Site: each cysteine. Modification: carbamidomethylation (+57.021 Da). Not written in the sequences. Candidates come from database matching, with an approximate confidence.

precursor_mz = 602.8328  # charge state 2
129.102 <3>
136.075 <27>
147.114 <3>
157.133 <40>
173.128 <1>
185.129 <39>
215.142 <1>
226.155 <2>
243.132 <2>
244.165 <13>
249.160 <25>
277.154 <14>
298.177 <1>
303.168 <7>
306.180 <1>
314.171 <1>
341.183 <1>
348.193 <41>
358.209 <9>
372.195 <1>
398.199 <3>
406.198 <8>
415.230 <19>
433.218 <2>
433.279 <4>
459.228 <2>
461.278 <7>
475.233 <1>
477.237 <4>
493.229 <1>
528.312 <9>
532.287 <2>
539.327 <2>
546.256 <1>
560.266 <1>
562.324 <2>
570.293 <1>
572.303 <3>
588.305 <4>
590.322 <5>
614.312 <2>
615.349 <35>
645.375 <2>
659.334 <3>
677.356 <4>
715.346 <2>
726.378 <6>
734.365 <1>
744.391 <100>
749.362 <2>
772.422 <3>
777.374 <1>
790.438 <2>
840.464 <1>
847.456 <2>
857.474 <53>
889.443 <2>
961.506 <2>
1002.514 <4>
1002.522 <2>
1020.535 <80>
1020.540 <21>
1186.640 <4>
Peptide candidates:
1. AIYIESIGNPK (99%)
Modified residues: none
Monoisotopic mass: 1203.6499 Da
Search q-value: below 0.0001
Peak labels: y1 (147.114), y2 (244.165), y3 (358.209), y4 (415.230), y5 (528.312), y6 (615.349), y7 (744.391), y8 (857.474), y9 (1020.535), b2 (185.129), b3 (348.193), b4 (461.278), b5 (590.322), b6 (677.356), b7 (790.438), b8 (847.456), b9 (961.506), y1-H2O (129.102), y2-H2O (226.155), y3-NH3 (341.183), y4-NH3 (398.199), y7-H2O (726.378), y9-H2O (1002.522), b5-H2O (572.303), b6-H2O (659.334), b7-H2O (772.422), a2 (157.133), a4 (433.279), a5 (562.324), IY-CO internal (249.160), IY internal (277.154), YIE internal (406.198), YIES internal (493.229), immonium Y (136.075)

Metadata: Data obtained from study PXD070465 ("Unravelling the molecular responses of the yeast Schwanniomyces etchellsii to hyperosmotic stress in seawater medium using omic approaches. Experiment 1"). Sample details: organism: Schwanniomyces etchellsii; strain: CECT 11406; material: yeast cells. Protein digestion was performed with trypsin. The experiment used TripleTOF 6600+ as its mass spectrometer.